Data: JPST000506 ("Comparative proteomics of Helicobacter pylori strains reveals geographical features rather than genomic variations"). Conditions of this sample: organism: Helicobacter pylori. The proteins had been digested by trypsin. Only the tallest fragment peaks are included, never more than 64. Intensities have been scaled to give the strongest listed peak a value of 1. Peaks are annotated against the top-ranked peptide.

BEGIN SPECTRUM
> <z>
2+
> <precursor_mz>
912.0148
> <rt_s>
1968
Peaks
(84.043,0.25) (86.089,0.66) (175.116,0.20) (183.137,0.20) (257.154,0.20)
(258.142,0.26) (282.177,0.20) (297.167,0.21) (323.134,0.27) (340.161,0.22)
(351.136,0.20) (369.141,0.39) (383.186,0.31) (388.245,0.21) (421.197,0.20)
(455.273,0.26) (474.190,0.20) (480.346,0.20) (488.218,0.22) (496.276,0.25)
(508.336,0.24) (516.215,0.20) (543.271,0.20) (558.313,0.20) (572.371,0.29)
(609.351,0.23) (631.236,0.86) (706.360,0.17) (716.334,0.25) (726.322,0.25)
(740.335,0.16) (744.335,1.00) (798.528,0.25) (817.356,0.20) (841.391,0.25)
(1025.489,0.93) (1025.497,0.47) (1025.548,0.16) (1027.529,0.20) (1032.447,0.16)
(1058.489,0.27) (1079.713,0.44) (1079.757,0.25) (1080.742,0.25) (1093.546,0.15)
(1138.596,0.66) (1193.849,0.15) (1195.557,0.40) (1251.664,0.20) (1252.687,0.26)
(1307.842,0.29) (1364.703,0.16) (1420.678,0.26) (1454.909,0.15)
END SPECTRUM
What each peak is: y5 (572.371) | y10 (1079.713) | y12 +DL (1307.842) | y13 +F (1454.909) | b5 (516.215) | b6 +D (631.236) | b7 +L (744.335) | b8 +P (841.391) | b8++ (421.197) | b10 +IA (1025.497) | b11 +L (1138.596) | b12 +L (1251.664) | y2-NH3 (258.142) | b4-H2O (351.136) | b7-H2O (726.322) | a7 (716.334) | immonium Q-NH3 (84.043)
Interpretation: SGSHFDLPIALLIALQK (confident, 99%)
Modifications: none | Precursor error: -11.1 ppm | Share of listed intensity explained: 40% | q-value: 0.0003 | Observed mass: 1822.015 Da | Stretches of unproven order: S1-H4, I9-A10, I13-K17